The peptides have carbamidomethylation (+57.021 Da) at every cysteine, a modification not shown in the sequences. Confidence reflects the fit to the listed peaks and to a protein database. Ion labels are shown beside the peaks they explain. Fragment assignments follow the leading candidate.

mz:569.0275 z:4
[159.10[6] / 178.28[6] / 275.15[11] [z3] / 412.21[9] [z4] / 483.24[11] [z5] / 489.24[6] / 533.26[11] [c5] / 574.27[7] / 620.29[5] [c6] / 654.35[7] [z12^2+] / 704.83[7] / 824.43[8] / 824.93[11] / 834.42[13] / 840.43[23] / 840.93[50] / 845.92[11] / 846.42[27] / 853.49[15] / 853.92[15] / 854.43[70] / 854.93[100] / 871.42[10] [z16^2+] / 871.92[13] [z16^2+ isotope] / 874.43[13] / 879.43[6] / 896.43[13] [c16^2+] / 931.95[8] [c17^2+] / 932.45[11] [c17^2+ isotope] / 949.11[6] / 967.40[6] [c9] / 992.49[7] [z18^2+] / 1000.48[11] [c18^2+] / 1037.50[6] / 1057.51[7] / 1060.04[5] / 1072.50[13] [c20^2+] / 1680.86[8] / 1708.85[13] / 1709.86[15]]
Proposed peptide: GSELESAM[Oxidation]ETLINVFHAHSGK
Certainty: 90%
PTMs: oxidation on M8
Molecular formula: C97H153N27O34S
Calculated mass: 2272.0794 Da
Precursor error: +0.7 ppm
Matched intensity: 24%
Cleavages seen: 8 of 20
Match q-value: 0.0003
Source protein: Protein S100 (S100a1, Q91V77)
Neutral mass: 2272.081 Da

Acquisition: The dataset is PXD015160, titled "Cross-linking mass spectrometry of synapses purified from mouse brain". Source organism: Mus musculus. Sample details: material: hippocampal synaptosomes; treatment: DSSO cross-linking. Protease for the digest: trypsin. Mass spectrometer: LTQ Orbitrap. Fragmentation method: ETD.